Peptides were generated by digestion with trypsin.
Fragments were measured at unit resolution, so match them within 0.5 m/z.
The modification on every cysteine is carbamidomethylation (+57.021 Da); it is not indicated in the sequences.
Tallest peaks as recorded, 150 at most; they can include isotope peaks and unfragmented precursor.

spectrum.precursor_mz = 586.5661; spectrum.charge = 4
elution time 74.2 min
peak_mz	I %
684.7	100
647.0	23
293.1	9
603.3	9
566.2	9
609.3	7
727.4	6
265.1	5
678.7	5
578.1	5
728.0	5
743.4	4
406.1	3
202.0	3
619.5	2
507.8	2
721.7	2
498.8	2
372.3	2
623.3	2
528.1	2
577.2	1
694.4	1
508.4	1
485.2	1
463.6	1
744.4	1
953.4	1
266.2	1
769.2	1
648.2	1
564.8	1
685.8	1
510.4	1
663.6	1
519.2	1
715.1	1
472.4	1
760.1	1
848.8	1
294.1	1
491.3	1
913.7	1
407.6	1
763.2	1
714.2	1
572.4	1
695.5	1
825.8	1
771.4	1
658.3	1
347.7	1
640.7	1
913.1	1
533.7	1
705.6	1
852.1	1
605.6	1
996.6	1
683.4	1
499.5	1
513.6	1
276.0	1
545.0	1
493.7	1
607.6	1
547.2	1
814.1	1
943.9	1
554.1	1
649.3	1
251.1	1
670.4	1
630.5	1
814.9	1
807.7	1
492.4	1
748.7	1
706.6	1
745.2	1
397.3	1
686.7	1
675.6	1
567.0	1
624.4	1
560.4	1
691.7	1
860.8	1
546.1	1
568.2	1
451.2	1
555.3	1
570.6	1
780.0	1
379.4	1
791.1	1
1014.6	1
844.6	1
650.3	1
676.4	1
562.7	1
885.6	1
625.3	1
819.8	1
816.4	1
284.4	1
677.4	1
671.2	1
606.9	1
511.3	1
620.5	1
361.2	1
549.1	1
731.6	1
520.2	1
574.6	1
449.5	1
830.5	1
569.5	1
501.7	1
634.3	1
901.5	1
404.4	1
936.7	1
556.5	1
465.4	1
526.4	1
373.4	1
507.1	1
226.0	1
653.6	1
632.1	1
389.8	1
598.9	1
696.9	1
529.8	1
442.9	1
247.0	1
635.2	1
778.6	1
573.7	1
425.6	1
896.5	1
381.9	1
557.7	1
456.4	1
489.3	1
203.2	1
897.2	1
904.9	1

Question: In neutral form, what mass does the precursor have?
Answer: M = (m/z − 1.00728) × 4 = 2342.235 Da.

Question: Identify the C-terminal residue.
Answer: That is lysine (K).

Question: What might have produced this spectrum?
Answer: YELLEDKSQATEELAILIHK
How sure: near certain, 99%

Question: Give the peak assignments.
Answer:
ion	m/z
a2	265.1
b2	293.1
b3	406.1
y15+++	566.2
y16-H2O+++ or y16-NH3+++	603.3
y16+++	609.3
y11++	619.5
y17+++	647.0
y18+++	684.7

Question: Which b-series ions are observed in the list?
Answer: b2 and b3.

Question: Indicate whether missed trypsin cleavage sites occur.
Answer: Missed sites: 1, after K7.